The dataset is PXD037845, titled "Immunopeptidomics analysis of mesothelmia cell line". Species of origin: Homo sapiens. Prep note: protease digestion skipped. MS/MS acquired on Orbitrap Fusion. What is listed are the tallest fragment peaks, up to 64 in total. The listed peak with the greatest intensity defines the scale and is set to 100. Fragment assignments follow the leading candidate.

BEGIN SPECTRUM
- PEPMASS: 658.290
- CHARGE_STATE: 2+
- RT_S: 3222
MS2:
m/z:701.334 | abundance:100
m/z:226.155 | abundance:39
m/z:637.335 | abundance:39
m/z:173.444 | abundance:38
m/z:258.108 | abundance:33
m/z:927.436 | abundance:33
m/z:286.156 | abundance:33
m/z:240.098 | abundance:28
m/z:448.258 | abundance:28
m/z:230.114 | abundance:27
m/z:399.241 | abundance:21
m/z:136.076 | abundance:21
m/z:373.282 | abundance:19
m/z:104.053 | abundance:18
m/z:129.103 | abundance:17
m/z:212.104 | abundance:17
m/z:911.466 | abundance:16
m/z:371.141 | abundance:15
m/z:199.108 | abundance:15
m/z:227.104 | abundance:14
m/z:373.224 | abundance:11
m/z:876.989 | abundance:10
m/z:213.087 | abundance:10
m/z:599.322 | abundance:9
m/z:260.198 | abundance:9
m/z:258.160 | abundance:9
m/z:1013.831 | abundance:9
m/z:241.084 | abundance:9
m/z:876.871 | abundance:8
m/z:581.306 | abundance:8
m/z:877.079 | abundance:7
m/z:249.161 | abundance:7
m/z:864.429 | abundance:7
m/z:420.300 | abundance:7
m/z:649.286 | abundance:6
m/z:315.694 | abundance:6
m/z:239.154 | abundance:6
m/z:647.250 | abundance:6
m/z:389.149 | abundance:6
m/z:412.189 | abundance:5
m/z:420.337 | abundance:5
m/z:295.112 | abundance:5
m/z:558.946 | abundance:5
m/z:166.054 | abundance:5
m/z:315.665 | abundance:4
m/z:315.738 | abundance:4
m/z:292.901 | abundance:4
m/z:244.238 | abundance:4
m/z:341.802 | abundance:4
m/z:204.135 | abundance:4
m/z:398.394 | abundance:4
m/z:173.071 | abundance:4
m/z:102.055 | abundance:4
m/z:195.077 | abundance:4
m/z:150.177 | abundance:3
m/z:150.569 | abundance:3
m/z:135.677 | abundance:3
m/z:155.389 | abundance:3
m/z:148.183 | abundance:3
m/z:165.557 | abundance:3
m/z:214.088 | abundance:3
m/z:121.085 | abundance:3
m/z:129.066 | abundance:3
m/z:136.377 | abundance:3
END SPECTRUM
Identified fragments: y(5) 701.33 | y(5)-CH4SO 637.34 | b(2) 258.11 | y(7) 927.44 | b(2)-H2O 240.10 | a(2) 230.11 | Imm-Y 136.08 | Imm-M 104.05 | b(3)-H2O 371.14 | int. PKF 373.22 | int. PEPKF 599.32 | b(2)-NH3 241.08 | parent-H2O^2+ 649.29 | b(3) 389.15 | b(7)-NH3^2+ 412.19 | Imm-E 102.06
First choice: QEMPEPKFM(ox)Y [fairly high, 90%]
Matched intensity: 45% | Backbone bonds with an ion: 3 of 9 | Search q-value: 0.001 | Protein match: Protein FAN (NSMAF, Q92636) | Residues: 379-388 | Order taken from the database: Q1-E2, P4-E5, P6-Y10